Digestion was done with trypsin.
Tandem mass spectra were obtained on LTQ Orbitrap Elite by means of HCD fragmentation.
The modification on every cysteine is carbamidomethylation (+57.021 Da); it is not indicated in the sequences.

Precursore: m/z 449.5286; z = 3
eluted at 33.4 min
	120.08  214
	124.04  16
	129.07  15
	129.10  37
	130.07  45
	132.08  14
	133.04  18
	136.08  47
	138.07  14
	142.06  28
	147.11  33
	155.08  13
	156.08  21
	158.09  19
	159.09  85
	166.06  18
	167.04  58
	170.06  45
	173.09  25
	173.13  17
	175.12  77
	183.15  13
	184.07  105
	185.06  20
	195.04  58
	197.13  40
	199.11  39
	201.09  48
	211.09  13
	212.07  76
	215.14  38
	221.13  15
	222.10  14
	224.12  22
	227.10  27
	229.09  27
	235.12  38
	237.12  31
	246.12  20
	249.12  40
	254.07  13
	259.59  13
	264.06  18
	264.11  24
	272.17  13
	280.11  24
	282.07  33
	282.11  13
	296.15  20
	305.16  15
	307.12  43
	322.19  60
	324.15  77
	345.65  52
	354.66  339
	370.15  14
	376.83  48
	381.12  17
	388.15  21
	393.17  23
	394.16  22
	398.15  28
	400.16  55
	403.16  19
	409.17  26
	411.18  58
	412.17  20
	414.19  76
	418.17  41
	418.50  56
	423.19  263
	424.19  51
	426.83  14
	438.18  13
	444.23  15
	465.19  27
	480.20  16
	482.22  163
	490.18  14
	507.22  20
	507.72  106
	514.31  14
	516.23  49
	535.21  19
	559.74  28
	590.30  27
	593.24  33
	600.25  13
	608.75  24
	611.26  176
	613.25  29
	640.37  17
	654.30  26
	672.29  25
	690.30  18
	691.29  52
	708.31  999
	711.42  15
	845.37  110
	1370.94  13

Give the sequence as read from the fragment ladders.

Precursor at m/z 449.5286 and 3+, hence neutral mass 1345.564 Da.

y series read C-terminus first; origin at water plus a proton (19.018):
y1 175.12: +156.10 = R
y2 322.19: +147.07 = F
y3 482.22: +160.03 = C(+57.02)
y4 611.26: +129.04 = E
y5 708.31: +97.05 = P
y6 845.37: +137.06 = H
What remains between the final y ion and the whole peptide (MH+)? 501.20 = an unread stretch

Putting the steps together: <gap 501.20>HPECFR. This is not a full sequence.

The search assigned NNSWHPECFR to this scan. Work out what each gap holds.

- NNSW: calculated 501.197, observed 501.20
The peptide's calculated mass is 1345.562 Da.

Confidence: 99%
Peak identities: 120.08 -> imm F | 133.04 -> imm C(cam) | 158.09 -> y1-NH3 | 159.09 -> imm W | 175.12 -> y1 | 199.11 -> PE-CO internal | 212.07 -> b2-NH3 | 227.10 -> PE internal | 229.09 -> b2 | 235.12 -> HP internal | 296.15 -> WH-CO internal | 305.16 -> y2-NH3 | 322.19 -> y2 | 324.15 -> WH internal | 345.65 -> y5-H2O^2+ | 354.66 -> y5^2+ | 393.17 -> SWH-H2O internal | 411.18 -> SWH internal | 414.19 -> y6-H2O^2+ | 423.19 -> y6^2+ | 465.19 -> y3-NH3 | 482.22 -> y3 | 507.22 -> y7-H2O^2+ | 507.72 -> y7-NH3^2+ | 516.23 -> y7^2+ | 559.74 -> y8^2+ | 611.26 -> y4 | 690.30 -> y5-H2O | 691.29 -> y5-NH3 | 708.31 -> y5 | 845.37 -> y6